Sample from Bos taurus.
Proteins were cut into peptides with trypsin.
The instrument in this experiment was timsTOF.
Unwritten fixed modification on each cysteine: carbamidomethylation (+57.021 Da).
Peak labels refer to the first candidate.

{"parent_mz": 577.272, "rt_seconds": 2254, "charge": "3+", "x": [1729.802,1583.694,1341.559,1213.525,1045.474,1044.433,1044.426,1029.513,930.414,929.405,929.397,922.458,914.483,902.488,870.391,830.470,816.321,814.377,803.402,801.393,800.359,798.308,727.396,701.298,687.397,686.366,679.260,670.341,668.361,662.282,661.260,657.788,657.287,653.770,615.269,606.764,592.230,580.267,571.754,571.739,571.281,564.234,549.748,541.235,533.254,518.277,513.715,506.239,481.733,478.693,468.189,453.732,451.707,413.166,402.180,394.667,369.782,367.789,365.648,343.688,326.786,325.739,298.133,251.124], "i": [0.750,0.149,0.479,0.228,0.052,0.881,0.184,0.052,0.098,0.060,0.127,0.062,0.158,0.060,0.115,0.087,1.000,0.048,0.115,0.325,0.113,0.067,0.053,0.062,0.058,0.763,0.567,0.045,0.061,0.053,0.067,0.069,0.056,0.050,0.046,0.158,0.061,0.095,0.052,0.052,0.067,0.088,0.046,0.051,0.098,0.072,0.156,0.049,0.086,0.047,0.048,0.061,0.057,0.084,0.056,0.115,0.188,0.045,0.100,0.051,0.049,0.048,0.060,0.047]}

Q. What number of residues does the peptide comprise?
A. 14 residues.

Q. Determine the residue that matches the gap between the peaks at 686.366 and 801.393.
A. The gap comes to 115.027. The residue that fits is aspartate (D), residue mass 115.027.

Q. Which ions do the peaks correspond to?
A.
y4+: 518.277
y6+ +PA: 686.366
y6++: 343.688
y7+ +D: 801.393
y8+ +L: 914.483
b4+: 564.234
b5+ +D: 679.260
b6+ +H: 816.321
b7+ +L: 929.405
b8+ +D: 1044.433
b10++ +PA: 606.764
b11+ +E: 1341.559
b13+ +IE: 1583.694
y6-H2O+: 668.361
b5-H2O+: 661.260
b6-H2O+: 798.308
b8-H2O++: 513.715
b11-H2O++: 662.282
DPAE internal: 413.166

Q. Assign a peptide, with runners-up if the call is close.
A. DERYDHLDPAEIEK - 99%

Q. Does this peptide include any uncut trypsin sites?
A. 1 missed: after R3.

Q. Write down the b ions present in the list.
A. b4, b5, b6, b7, b8, b10, b11 and b13.